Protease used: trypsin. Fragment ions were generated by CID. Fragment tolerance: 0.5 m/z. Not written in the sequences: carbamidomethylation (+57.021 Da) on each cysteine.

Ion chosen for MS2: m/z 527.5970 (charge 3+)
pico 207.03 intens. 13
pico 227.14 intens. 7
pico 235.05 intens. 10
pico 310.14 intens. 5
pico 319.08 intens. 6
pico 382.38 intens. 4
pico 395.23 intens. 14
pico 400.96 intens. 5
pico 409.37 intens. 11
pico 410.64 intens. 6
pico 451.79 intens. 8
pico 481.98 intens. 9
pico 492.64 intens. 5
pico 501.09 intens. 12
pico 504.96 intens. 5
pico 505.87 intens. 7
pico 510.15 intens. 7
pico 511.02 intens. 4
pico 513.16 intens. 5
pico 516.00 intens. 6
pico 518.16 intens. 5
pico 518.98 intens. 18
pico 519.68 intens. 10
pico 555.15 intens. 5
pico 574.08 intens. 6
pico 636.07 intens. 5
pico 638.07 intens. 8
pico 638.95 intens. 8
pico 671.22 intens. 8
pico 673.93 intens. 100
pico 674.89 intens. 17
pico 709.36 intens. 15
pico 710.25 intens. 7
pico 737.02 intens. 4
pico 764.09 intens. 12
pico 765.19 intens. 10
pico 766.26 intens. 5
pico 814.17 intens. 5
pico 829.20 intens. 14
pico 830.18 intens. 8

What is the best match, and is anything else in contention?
{"YAAFQHVPLDEYK": "99%"}

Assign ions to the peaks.
* 207.03 = a2
* 235.05 = b2
* 310.14 = y2
* 409.37 = b7++
* 501.09 = y8++
* 673.93 = y11++

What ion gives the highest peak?
That peak, m/z 673.93, is y11++: the last 11 residues (AFQHVPLDEYK), charge 2+.

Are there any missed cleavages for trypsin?
None were missed.

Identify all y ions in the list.
y2, y8 and y11.